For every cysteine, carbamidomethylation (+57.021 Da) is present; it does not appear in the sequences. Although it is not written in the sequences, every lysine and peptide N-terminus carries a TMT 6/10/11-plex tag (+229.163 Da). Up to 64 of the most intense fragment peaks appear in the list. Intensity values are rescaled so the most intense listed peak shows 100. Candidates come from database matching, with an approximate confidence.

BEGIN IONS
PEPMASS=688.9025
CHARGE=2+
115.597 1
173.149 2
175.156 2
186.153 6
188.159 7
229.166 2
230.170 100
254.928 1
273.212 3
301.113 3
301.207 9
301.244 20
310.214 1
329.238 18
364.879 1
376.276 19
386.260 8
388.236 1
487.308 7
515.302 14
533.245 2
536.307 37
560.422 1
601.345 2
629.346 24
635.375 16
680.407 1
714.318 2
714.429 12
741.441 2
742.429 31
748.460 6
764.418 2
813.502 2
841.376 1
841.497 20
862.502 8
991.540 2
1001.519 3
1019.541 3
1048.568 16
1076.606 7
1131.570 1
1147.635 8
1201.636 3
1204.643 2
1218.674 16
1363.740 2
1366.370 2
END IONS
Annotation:
mz,ion
230.170,intact tag
301.113,int GEN
301.244,a(1)
329.238,b(1)
376.276,y(1)
386.260,b(2)
487.308,a(3)
515.302,b(3)
536.307,y(2)
629.346,b(4)
635.375,y(3)
742.429,b(5)
748.460,y(4)
813.502,a(6)
841.497,b(6)
862.502,y(5)
991.540,y(6)
1048.568,y(7)
Likeliest peptide: VGENLVCK
Probability: 99%
Modified residues: only the fixed ones
Formula: C54[13C]8H107N13[15N]2O17S
Precursor mass error: +0.4 ppm
Intensity explained: 76%
Bonds covered: 7 of 7
Precursor neutral mass: 1375.790 Da
Termini: one end was not made by the enzyme
Order not shown by the fragments: none

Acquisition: Sample organism: Homo sapiens. Lysate mix (HEK293, K-562, placenta, HepG2) incubated with kinobeads and inhibitor dose series (30 uM start, 5-fold dilution); TMT labelled, no offline fractionation, Orbitrap LC-MS/MS. Recorded for this sample: material: lysate mix of HEK293, K-562, HepG2 cells and placenta; method: kinobeads pull-down, TMT labelled. Digestion of the proteins employed trypsin.